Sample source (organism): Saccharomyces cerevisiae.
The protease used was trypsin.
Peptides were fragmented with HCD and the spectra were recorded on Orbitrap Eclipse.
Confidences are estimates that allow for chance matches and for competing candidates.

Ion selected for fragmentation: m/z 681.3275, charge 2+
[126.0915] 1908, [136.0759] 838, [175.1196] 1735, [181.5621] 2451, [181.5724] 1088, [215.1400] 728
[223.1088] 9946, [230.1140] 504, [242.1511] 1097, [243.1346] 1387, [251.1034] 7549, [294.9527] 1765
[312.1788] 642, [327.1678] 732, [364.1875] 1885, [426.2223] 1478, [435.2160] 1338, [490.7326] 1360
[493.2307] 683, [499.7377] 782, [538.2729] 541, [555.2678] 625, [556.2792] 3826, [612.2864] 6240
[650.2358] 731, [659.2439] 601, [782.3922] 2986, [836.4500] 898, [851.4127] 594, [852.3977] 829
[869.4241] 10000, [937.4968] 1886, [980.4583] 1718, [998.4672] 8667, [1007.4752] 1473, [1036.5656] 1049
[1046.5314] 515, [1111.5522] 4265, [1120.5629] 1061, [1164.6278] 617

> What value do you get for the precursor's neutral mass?
1360.640 Da, obtained as 2 × (m/z − 1.00728).

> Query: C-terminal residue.
It is arginine (R).

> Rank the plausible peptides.
SYLESK[Acetyl]GENHR (confidence 0.99)

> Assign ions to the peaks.
126.0915 -> imm. K(ac)-NH3 | 136.0759 -> imm. Y | 175.1196 -> y1 | 215.1400 -> int(LE-CO) | 223.1088 -> a2 | 243.1346 -> int(LE) | 251.1034 -> b2 | 312.1788 -> y2 | 364.1875 -> b3 | 426.2223 -> y3 | 435.2160 -> y7(2+) | 490.7326 -> y8-H2O(2+) | 493.2307 -> b4 | 499.7377 -> y8(2+) | 555.2678 -> y4 | 556.2792 -> y9(2+) | 612.2864 -> y5 | 782.3922 -> y6 | 851.4127 -> y7-H2O | 852.3977 -> y7-NH3 | 869.4241 -> y7 | 980.4583 -> y8-H2O | 998.4672 -> y8 | 1111.5522 -> y9

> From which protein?
Glycine dehydrogenase (decarboxylating), mitochondrial (GCV2, P49095), residues 650 to 660.

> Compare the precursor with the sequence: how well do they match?
theoretical_mz=681.3258; error=+2.4 ppm.

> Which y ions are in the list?
y1, y2, y3, y4, y5, y6, y7, y8 and y9.

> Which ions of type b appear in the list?
b2, b3 and b4.